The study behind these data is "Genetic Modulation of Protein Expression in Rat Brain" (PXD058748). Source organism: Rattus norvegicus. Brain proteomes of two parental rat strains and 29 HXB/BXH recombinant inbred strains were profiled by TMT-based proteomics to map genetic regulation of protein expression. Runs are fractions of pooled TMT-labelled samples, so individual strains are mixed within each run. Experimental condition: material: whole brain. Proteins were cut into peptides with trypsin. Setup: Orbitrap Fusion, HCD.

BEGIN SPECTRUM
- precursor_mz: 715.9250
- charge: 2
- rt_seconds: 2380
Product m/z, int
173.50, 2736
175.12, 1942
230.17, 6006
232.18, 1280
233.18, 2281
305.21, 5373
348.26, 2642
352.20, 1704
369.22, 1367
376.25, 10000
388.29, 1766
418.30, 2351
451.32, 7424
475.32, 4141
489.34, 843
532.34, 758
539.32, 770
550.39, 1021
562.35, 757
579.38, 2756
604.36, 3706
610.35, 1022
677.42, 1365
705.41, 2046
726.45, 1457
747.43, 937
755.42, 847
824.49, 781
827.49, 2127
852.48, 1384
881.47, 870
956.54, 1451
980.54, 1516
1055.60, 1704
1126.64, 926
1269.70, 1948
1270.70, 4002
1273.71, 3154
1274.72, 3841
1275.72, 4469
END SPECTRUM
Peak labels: y1 +K(+304.21) at 451.32, y2 +Q at 579.38, y3 +F at 726.45, y4 +T at 827.49, y5 +E at 956.54, y6 +V at 1055.60, b1 +(+304.21)-A at 376.25, b2 +V at 475.32, b3 +E at 604.36, b4 +T at 705.41, b5 +F at 852.48, b6 +Q at 980.54, y2-NH3 at 562.35, a1 at 348.26, a4 at 677.42, a5 at 824.49, tag ion at 305.21
Best match: (+304.21)-AVETFQK(+304.21) (secure)
Monoisotopic mass: 1429.8426 Da
Precursor error: -5.0 ppm
Bond coverage: 6 of 6
Source protein: DnaJ homolog subfamily C member 12 (Dnajc12, Q925T0)
Position in protein: 52-58
Species: Rattus norvegicus
Observed mass: 1429.835 Da
Residues the ladder does not order: none